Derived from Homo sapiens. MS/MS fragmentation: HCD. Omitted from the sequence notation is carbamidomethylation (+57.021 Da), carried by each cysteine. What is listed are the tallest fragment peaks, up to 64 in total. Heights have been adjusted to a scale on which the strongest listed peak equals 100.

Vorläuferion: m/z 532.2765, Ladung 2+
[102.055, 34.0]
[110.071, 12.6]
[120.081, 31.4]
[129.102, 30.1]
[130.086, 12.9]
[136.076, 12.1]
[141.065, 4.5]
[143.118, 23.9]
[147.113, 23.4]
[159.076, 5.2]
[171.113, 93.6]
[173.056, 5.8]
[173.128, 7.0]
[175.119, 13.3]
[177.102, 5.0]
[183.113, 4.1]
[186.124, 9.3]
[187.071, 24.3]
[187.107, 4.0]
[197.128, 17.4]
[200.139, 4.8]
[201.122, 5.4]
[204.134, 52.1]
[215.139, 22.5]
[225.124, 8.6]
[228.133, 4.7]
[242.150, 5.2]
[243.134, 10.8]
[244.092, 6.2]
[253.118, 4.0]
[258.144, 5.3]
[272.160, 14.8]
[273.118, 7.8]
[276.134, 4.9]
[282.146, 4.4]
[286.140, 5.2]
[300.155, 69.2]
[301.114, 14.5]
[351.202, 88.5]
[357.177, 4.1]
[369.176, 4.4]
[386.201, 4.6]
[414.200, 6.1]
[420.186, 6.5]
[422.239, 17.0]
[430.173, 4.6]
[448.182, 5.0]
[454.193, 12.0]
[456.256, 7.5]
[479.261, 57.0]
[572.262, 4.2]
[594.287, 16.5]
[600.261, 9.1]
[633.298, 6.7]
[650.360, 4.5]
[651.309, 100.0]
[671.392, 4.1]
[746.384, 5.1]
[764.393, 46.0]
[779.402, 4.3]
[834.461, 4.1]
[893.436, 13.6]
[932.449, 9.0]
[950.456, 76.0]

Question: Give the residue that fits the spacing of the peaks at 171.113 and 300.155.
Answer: A gap of 129.042 fits glutamate (E), residue mass 129.043.

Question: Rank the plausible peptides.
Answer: IGELGDGAFGK
Probability correct: 0.99

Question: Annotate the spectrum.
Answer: y1 at 147.11; y2 at 204.13; y3 at 351.20; y4 at 422.24; y5 at 479.26; y6 at 594.29; y7 at 651.31; y8 at 764.39; y9 at 893.44; y10 at 950.46; b2 at 171.11; b3 at 300.16; y1-H2O at 129.10; y1-NH3 at 130.09; y2-H2O at 186.12; y2-NH3 at 187.11; y7-H2O at 633.30; y8-H2O at 746.38; y10-H2O at 932.45; b3-H2O at 282.15; a2 at 143.12; a3 at 272.16; int(GE-CO) at 159.08; int(GD) at 173.06; int(GE) at 187.07; int(EL-CO) at 215.14; int(EL-H2O) at 225.12; int(EL) at 243.13; int(DGA) at 244.09; int(GAF) at 276.13; int(LGD) at 286.14; int(GDGA) at 301.11; int(GELG) at 357.18; imm(E) at 102.06; imm(F) at 120.08